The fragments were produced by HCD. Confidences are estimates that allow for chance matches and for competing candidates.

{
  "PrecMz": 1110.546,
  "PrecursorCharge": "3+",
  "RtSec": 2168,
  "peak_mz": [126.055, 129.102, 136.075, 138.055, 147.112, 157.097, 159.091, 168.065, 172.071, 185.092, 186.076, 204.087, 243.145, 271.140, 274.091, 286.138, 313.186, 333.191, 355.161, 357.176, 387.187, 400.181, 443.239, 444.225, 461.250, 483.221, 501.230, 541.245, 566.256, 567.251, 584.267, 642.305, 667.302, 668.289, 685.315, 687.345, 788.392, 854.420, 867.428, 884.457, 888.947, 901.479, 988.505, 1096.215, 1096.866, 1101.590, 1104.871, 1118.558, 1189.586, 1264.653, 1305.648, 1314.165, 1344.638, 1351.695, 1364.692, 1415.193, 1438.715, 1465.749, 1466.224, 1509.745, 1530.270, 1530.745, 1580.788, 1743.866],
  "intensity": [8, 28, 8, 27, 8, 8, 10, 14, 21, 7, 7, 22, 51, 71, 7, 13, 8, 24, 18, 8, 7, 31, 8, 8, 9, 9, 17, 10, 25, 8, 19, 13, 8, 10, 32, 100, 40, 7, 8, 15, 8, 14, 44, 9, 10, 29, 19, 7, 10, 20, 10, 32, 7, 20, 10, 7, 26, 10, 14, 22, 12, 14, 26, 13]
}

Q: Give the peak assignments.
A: 687.345 y5, 271.140 b3, 243.145 a3, 988.505 y8, 788.392 y6, 1314.165 y23^2+, 685.315 b7-18, 400.181 b4, 1101.590 y9, 129.102 y1-18, 1580.788 y14, 1438.715 y12, 333.191 y2, 1509.745 y13, 172.071 b2, 1264.653 y10, 1351.695 y11, 1104.871 precursor-17^3+, 584.267 b6-18, 355.161 internal PEQ, 501.230 b5, 884.457 y7-17, 901.479 y7, 286.138 internal GVE, 1743.866 y15, 1305.648 y23-17^2+, 1364.692 y24^2+, 159.091 immonium W, 461.250 y3, 483.221 b5-18, 147.112 y1, 157.097 internal GV, 444.225 y3-17, 443.239 y3-18, 313.186 internal PSK, 136.075 immonium Y, 1415.193 y25^2+, 185.092 internal PS, 387.187 internal GVET, 1344.638 b13

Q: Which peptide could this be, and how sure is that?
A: [Carbamyl]-AGVETTTPSKQSNNKYAASSYLSLTPEQWK, 0.99

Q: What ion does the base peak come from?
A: m/z 687.345, ion y5, the last 5 residues (PEQWK), charge 1+.

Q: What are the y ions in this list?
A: y1, y2, y3, y5, y6, y7, y8, y9, y10, y11, y12, y13, y14, y15, y23, y24 and y25.

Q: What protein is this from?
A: Immunoglobulin lambda constant 2 (IGLC2, P0DOY2), residues 51 to 80 (shared; other genes: 1).